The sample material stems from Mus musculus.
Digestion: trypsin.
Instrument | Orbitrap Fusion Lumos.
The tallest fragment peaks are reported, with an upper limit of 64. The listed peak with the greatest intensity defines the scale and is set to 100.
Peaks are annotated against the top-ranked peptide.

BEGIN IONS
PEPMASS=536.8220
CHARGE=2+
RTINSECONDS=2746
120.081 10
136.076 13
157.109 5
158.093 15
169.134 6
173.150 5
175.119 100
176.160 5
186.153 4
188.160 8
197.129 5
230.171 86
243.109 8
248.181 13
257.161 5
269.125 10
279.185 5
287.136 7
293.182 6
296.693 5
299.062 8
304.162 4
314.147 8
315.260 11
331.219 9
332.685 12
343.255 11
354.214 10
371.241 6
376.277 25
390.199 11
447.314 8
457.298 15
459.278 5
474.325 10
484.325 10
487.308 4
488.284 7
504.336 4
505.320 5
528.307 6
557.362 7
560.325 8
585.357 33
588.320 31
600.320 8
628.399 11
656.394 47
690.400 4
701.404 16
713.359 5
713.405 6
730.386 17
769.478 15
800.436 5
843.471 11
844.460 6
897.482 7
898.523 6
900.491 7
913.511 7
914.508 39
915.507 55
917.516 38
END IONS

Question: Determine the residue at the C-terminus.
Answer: R, that is, arginine.

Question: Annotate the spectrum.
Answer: 175.119: y(1) | 304.162: y(2) | 488.284: y(4) | 730.386: y(6) | 343.255: b(1) | 457.298: b(2) | 585.357: b(3) | 656.394: b(4) | 769.478: b(5) | 898.523: b(6) | 157.109: y(1)-H2O | 158.093: y(1)-NH3 | 287.136: y(2)-NH3 | 713.359: y(6)-NH3 | 315.260: a(1) | 557.362: a(3) | 628.399: a(4) | 528.307: precursor-NH3++ | 314.147: int(NQA) | 230.171: intact tag

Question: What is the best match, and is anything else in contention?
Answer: (+229.16)-LNQAIER
Confidence: confident

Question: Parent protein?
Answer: Nuclear distribution protein nudE homolog 1 (Nde1, Q9CZA6), residues 142 to 148; the same sequence is also encoded elsewhere (other genes: 1).

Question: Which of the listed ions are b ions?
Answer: b1, b2, b3, b4, b5 and b6.